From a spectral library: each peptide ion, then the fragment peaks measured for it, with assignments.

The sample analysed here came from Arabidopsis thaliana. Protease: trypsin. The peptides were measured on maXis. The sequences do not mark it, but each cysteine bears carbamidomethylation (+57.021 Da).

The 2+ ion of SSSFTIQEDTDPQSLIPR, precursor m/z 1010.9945
244.092 21 b3-H2O
272.171 100 y2
353.219 6
361.199 5
385.256 42 y3
400.172 4
405.172 8
429.165 7 internal-DTDP
431.218 8
440.176 6
471.255 6
473.235 6
492.213 9 b5-H2O
493.243 6
498.342 21 y4
510.229 21 b5
522.268 6
534.262 2
539.322 7 internal-PQSLI
542.268 5
547.226 8
569.271 10
583.337 8
587.278 17
588.288 22
605.290 68 b6-H2O
623.306 18 b6
624.297 11
672.337 8
701.394 4
705.336 5
713.218 3
734.340 9 b7-NH3
746.376 11
751.366 9 b7
777.398 7
810.481 72 y7
834.366 7
861.399 7
863.391 11 b8-NH3
870.422 12
876.421 6
879.898 21
881.401 18
885.332 5
910.385 8
916.450 10
926.514 12
936.410 6
943.494 5
956.532 5
969.420 10
983.447 6
988.417 6
992.966 11
995.432 8 b9
999.491 13
1002.496 11 prec-NH3^2+
1005.450 8
1007.595 15
1007.986 23
1013.470 11
1026.554 38 y9
1054.536 8
1141.586 56 y10
1211.524 20 b11
1270.628 21 y11
1271.612 15
1398.684 75 y12
1511.778 5 y13
1564.763 6
1618.741 11 b15-H2O
1636.726 23 b15
1731.806 10 b16-H2O
1749.839 15 b16
1750.815 19
Assignment confidence: near certain

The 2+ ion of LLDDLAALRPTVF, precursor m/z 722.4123
225.191 7
229.115 8
244.127 7
263.103 7
272.160 7
324.231 6
325.185 7
335.149 10
340.149 6
340.226 8
342.207 15 b3
344.149 11 internal-LDD
353.182 16
362.174 6
371.194 26 internal-DLAA
376.185 7
396.188 7
408.186 6
411.229 8
415.185 9 internal-DDLA
421.246 8
423.296 11
427.228 5
440.339 7
441.246 6
449.250 11
455.222 7
457.227 22 b4
466.264 17
469.267 7
472.207 9
474.232 8
475.236 8
478.173 7
485.220 13
487.242 12
491.248 6
494.235 8
500.251 9
512.303 6
525.289 8
528.266 17
528.301 8
535.325 5
542.315 9
555.319 12
566.242 6
570.308 9 b5
581.267 6
585.302 7
594.290 7
599.347 6
619.357 13 y5
623.347 7 b6-H2O
632.224 8
632.334 7
651.384 8
655.317 6
658.396 9
706.901 10
708.340 7
713.831 7
717.361 9
720.364 7
726.399 7
732.446 30 y6
737.361 6
750.447 12
756.880 7
759.407 8
768.364 6
783.913 9
803.480 42 y7
805.483 8
821.452 7
822.389 9
829.487 9
830.423 6
830.460 10
845.450 14
847.384 7
863.543 20
874.514 100 y8
884.595 6
893.450 6
894.479 8
916.498 8
934.434 7
935.523 6
944.513 7
970.457 7
977.521 10
979.605 5
987.609 23 y9
1081.526 7
1180.670 6
1211.577 8
1217.648 18 y11
1218.652 19 y11 isotope
1330.741 7 y12
Assignment confidence: near certain

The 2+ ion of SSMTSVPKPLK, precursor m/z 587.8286
215.085 8
226.155 30 internal-PK
239.110 2
240.104 5
242.158 6
244.162 6
254.143 5
263.140 5
269.115 5
270.149 5
275.150 5
275.170 5
288.104 21 b3-H2O
302.120 15
321.133 6
324.141 4
339.241 11 y3-H2O
343.160 11
345.173 6
349.204 6
353.127 7
353.189 5
357.249 100 y3
364.146 8
367.232 11
386.223 5
395.169 6
401.183 6
408.297 12
416.210 6
419.178 7
426.207 7
433.243 4
436.288 13
438.185 4
439.228 5
449.160 6
452.222 4
454.308 12
456.188 5
458.167 9
469.190 6
472.255 6
476.179 9 b5-H2O
478.739 6
482.786 8
485.344 14 y4
486.287 5
496.226 5
520.267 5
528.281 4
542.231 4
546.286 12
547.258 5
551.342 4
556.235 7
564.382 8
569.278 6
574.279 5
582.397 82 y5
585.343 9
585.363 14
590.327 23
632.313 4
651.287 3
679.319 3
681.465 21 y6
692.457 5
698.322 5
705.325 2
707.384 8
725.326 6
726.355 7
740.371 5
750.500 4
767.375 6
768.500 21 y7
811.403 4
818.414 4 b8
825.416 6
839.393 7
869.544 56 y8
876.463 4
932.406 3
951.485 3
970.529 8
982.566 3 y9-H2O
1000.584 16 y9
1069.510 6
Assignment confidence: near certain

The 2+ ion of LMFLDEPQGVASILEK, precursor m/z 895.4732
217.134 3 a2
245.130 4 b2
276.154 4 y2
278.121 3
297.197 3
312.122 3
326.172 4
328.186 3
330.130 3
357.180 6
358.160 3 internal-LDE
360.669 4
376.189 8
380.207 3
392.141 3
392.199 18 b3
394.210 3
415.201 7
425.241 5
440.217 6
441.195 4
455.223 5
470.258 7
473.191 3
473.242 3
477.287 3 a4
479.279 3
487.222 4
489.200 3
497.204 4
498.266 3
502.329 5 y4
505.229 8 internal-FLDE
505.283 5 b4
510.322 3
515.217 3
553.295 9
571.309 100
585.355 7
589.353 7 y5
609.289 3
618.259 3
618.305 5
620.304 7 b5
644.267 3
660.393 13 y6
661.248 3
670.284 3
684.389 11
699.889 3 y13^2+
701.392 4
717.319 3
721.363 7
725.374 3
731.345 6 b6-H2O
749.350 15 b6
767.389 4
773.413 7 y14^2+
778.390 3
801.349 4
804.395 3
807.312 3
816.477 5 y8
826.436 4
838.937 4 y15^2+
846.448 3
848.462 4
853.444 13
879.444 3
881.463 4
885.420 6
893.448 19
897.451 3
899.491 5
928.438 19
947.486 4
960.537 9
966.532 5
984.459 3
1010.522 3
1011.483 4
1026.057 3
1041.593 63 y10
1096.532 5
1107.597 5
1108.613 8
1152.640 3 y11-H2O
1170.628 9 y11
1204.597 3
1205.589 5
1223.627 7
1270.665 10
1285.659 9 y12
1322.690 5
1342.704 3
1398.749 5 y13
1398.771 4
1400.719 3
1450.730 3
1545.819 6 y14
Assignment confidence: near certain